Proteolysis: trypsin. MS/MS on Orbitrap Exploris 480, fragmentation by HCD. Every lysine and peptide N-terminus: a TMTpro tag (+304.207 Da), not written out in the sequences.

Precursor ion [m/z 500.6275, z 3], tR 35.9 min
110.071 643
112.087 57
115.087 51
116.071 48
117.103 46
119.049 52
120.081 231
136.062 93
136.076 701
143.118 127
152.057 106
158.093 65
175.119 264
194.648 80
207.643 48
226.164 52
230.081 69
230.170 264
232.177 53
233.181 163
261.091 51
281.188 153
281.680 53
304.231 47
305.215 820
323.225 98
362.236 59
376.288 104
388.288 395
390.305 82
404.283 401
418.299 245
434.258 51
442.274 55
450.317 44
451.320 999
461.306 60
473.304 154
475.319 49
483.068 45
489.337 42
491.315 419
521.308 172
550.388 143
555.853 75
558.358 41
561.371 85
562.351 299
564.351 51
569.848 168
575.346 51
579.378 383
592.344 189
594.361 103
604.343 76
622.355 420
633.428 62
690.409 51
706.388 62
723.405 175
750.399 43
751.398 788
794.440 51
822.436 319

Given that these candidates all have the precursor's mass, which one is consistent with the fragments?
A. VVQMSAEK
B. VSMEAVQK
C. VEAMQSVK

Answer: B
Count of matched b and y ions: 3 for A, 8 for B and 4 for C.

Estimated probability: 99%
Ions assigned: 451.320 y1; 305.215 intact tag; 751.398 b4; 622.355 b3; 491.315 b2; 404.283 b1; 579.378 y2; 822.436 b5; 562.351 y2-NH3; 723.405 a4; 473.304 b2-H2O; 376.288 a1; 594.361 a3; 561.371 y2-H2O; 604.343 b3-H2O; 281.680 y2-NH3++; 226.164 y1++; 794.440 a5